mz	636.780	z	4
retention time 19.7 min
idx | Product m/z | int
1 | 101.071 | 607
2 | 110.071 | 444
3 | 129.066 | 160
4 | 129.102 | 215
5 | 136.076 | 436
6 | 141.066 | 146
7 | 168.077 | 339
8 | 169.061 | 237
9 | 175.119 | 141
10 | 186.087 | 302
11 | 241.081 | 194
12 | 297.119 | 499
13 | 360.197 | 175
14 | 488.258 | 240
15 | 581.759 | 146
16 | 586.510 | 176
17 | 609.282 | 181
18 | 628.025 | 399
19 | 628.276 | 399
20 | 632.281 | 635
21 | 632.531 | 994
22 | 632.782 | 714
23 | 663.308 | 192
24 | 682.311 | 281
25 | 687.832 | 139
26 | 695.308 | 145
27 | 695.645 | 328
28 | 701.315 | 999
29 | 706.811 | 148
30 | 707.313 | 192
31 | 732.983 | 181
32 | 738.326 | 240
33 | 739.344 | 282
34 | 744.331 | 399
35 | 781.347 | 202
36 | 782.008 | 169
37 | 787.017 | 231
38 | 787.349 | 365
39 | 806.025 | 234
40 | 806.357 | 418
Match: no confident match

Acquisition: The sample was obtained from Drosophila melanogaster. Protein digestion was performed with trypsin. Mass spectrometer: Q Exactive. Fragmentation method: HCD.